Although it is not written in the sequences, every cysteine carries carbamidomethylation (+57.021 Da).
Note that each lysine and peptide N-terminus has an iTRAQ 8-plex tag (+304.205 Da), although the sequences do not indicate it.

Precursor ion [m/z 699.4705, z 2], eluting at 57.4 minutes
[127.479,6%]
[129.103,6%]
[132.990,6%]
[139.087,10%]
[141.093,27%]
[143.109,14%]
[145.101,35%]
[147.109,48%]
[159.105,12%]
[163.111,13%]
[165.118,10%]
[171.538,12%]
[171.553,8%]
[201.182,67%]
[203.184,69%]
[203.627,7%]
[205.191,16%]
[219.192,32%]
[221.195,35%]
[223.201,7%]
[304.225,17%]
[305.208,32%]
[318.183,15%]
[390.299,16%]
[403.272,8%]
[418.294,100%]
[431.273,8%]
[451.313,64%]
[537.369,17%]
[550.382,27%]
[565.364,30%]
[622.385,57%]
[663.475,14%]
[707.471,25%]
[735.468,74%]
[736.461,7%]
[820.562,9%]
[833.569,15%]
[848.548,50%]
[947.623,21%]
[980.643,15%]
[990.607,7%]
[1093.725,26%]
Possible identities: {"LFGLLVK": "99%"}
Modifications: only the fixed ones; Molecular formula: C54[13C]14H116N14[15N]2O14; Calculated monoisotopic mass: 1396.9267 Da; Explained intensity: 49%; Precursor neutral mass: 1396.926 Da
Fragment ions: b1 (418.294), b4 (735.468), y1 (451.313), b3 (622.385), b5 (848.548), b2 (565.364), y2 (550.382), a4 (707.471), b6 (947.623), a2 (537.369), a1 (390.299), y5 (833.569), y6 (980.643), y3 (663.475), a5 (820.562)

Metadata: The sample was prepared from Capra hircus. The sample: strain: Anhui white goat; material: ovary; itraq mix: prepubertal and pubertal ovaries. The digestion used trypsin. Instrument = Q Exactive HF.